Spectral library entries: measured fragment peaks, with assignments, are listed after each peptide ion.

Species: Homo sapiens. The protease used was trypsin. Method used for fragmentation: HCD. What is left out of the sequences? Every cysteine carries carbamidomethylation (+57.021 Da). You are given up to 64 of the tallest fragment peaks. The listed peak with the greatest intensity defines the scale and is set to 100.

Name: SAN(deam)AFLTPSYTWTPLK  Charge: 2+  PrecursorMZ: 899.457
[130.07, 9];
[131.08, 7] a2;
[136.08, 10] Y immonium;
[141.07, 7] b2-H2O;
[147.11, 8] y1;
[159.08, 49] b2;
[159.09, 12] W immonium;
[175.12, 9];
[185.09, 10];
[185.13, 11];
[261.16, 10];
[273.13, 32];
[284.10, 15];
[298.21, 25];
[301.13, 34];
[327.13, 23] b4-H2O;
[331.20, 12];
[334.14, 17] internal-N(deam)AF;
[345.14, 7] b4;
[357.25, 26] y3;
[369.28, 9];
[383.26, 11];
[390.21, 9];
[392.18, 15];
[397.28, 31];
[446.20, 8];
[458.30, 16] y4;
[474.20, 20] b5-H2O;
[492.21, 9] b5;
[502.20, 7];
[505.26, 11];
[519.25, 8];
[559.27, 25];
[605.29, 7] b6;
[617.29, 10];
[644.83, 11];
[650.30, 11];
[672.36, 8];
[730.37, 8];
[736.33, 8] internal-PSYTWT;
[765.38, 9];
[837.39, 8];
[911.45, 10];
[995.51, 7] y8;
[1026.49, 9];
[1092.57, 100] y9;
[1096.53, 12];
[1097.54, 19];
[1138.61, 7];
[1177.57, 8];
[1193.62, 56] y10;
[1196.60, 7];
[1288.64, 71];
[1291.65, 7];
[1292.65, 29];
[1293.65, 57];
[1306.70, 32] y11;
[1379.67, 8];
[1380.68, 22];
[1385.80, 8];
[1387.71, 9];
[1453.77, 24] y12;
[1454.77, 25] y12 M+1;
[1494.71, 20]
Match probability: 99%

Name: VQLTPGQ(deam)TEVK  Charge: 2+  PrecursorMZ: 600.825
[110.07, 11];
[117.10, 12];
[129.10, 12] y1-H2O;
[147.11, 6] y1;
[166.06, 7];
[175.12, 12];
[194.08, 5];
[211.11, 19] b2-NH3;
[213.99, 7];
[215.14, 6] internal-LT;
[228.13, 77] b2;
[232.00, 11];
[255.02, 19];
[256.00, 10];
[273.03, 18];
[274.01, 11];
[276.17, 4];
[284.01, 30];
[284.12, 5] internal-PGQ(deam);
[288.20, 3];
[294.12, 6];
[294.95, 6];
[315.04, 26];
[341.22, 16] b3;
[351.14, 6];
[380.20, 11] y7 2+;
[422.21, 4];
[450.21, 4];
[454.97, 9];
[455.97, 15];
[465.96, 4];
[471.99, 16];
[476.27, 7] y4;
[478.26, 3] y9-H2O 2+;
[479.97, 7];
[496.99, 37];
[497.98, 4];
[507.97, 14];
[509.99, 4];
[514.20, 3];
[520.25, 7];
[520.99, 5];
[539.00, 4];
[586.29, 5];
[591.28, 6];
[592.27, 9];
[613.28, 5] internal-PGQ(deam)TEV;
[619.32, 4];
[656.37, 16];
[662.33, 6] y6;
[678.98, 4];
[710.33, 3];
[741.38, 5] y7-H2O;
[750.36, 12];
[759.38, 100] y7;
[785.41, 5];
[801.39, 7];
[860.43, 40] y8;
[906.45, 17];
[955.51, 5] y9-H2O;
[973.52, 64] y9;
[1001.49, 12];
[1084.53, 4];
[1088.51, 5]
Match probability: 99%

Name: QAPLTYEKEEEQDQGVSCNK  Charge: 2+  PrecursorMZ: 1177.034
[172.11, 4] a2;
[183.15, 3];
[248.07, 3] internal-SC;
[261.15, 7] y2;
[280.13, 6] b3-NH3;
[294.18, 6] internal-PLT-H2O;
[297.15, 4] b3;
[312.19, 7] internal-PLT;
[393.21, 3] b4-NH3;
[421.18, 10] y3;
[475.26, 3];
[476.25, 6];
[491.19, 4] y4-NH3;
[494.26, 6] b5-NH3;
[508.22, 32] y4;
[604.30, 8] internal-PLTYE;
[607.29, 4] y5;
[639.31, 6];
[664.31, 14] y6;
[774.35, 3] y7-H2O;
[775.34, 14] y7-NH3;
[792.36, 16] y7;
[813.37, 3];
[814.43, 4];
[907.39, 10] y8;
[972.41, 5] y16 2+;
[972.92, 8] y16 2+ M+1;
[1018.42, 4] y9-NH3;
[1035.45, 7] y9;
[1043.49, 7] b9-NH3;
[1061.51, 5];
[1068.48, 4] y18-H2O 2+;
[1068.98, 7] y18-NH3 2+;
[1077.48, 31] y18 2+;
[1104.52, 3];
[1113.49, 3];
[1159.52, 14];
[1164.50, 6] y10;
[1168.03, 27] prec-H2O 2+;
[1168.52, 100] prec-NH3 2+;
[1170.50, 5];
[1172.54, 3] b10-NH3;
[1173.55, 4] b10-NH3 M+1;
[1251.60, 3];
[1252.59, 5];
[1293.52, 10] y11;
[1318.61, 3] b11;
[1362.61, 3];
[1404.55, 3] y12-H2O;
[1422.58, 12] y12;
[1429.65, 3] b12-NH3;
[1543.67, 3] b13-H2O;
[1544.68, 9] b13-NH3;
[1546.67, 3];
[1550.67, 10] y13;
[1561.70, 4] b13;
[1646.75, 3];
[1679.70, 8] y14;
[1828.82, 4] b16-NH3;
[1829.80, 3];
[1842.77, 8] y15;
[1846.85, 3];
[1943.80, 6] y16;
[2154.96, 3]
Match probability: 99%